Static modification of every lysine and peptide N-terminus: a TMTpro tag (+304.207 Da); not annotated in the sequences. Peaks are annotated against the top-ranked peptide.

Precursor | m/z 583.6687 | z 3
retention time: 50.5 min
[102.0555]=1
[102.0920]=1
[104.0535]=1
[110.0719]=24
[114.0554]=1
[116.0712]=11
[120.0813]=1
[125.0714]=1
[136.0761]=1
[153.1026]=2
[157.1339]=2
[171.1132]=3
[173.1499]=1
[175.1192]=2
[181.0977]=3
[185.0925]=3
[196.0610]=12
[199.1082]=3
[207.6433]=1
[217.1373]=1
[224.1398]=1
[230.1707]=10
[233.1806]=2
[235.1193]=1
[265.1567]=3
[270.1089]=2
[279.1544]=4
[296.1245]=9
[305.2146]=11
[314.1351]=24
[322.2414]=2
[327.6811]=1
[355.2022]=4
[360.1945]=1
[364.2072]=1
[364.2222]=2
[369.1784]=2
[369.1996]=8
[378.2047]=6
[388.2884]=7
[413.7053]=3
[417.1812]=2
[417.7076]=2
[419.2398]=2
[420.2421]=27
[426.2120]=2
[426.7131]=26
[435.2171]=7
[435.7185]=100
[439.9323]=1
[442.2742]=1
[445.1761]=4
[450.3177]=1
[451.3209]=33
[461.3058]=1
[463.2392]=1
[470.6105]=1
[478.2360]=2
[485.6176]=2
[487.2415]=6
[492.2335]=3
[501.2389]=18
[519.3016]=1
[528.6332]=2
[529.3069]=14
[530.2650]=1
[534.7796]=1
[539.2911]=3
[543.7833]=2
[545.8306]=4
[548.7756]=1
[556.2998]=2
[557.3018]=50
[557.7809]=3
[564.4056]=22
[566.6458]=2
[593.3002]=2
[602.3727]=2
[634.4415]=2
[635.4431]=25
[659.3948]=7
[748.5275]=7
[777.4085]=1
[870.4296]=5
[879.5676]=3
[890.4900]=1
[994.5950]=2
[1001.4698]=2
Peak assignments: 451.3209 y(1), 564.4056 y(2), 635.4431 y(3), 748.5275 y(4), 879.5676 y(5), 994.5950 y(6), 420.2421 b(1), 557.3018 b(2), 279.1544 b(2)++, 327.6811 b(3)++, 378.2047 b(4)++, 870.4296 b(5), 435.7185 b(5)++, 1001.4698 b(6), 501.2389 b(6)++, 557.7809 b(7)++, 593.3002 b(8)++, 539.2911 b(2)-H2O, 369.1996 b(4)-H2O++, 426.7131 b(5)-H2O++, 492.2335 b(6)-H2O++, 548.7756 b(7)-H2O++, 529.3069 a(2), 171.1132 int PT-CO, 181.0977 int PT-H2O, 199.1082 int PT, 235.1193 int HP, 296.1245 int PTD-H2O, 314.1351 int PTD, 445.1761 int PTDM, 104.0535 M immonium, 110.0719 H immonium, 305.2146 cleaved tag
Peptide: DHPTDMLALK 99%
Molecular formula: C65[13C]14H131N15[15N]4O22S; Precursor mass error: +3.1 ppm; Bond coverage: 9 of 9; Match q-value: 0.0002; Precursor neutral mass: 1747.984 Da

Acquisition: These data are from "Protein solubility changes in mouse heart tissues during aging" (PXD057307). The sample is from Mus musculus. Tissue fractions run on short SDS gels, in-gel trypsin digestion, 18-plex TMT labeling, pooled, basic pH reverse phase fractionation, nano C18 90 min gradient, Q Exactive HF data-dependent acquisition with HCD. Conditions of this sample: material: heart tissue; fraction: 40. The digesting enzyme was trypsin. Which instrument and fragmentation? Q Exactive HF and HCD.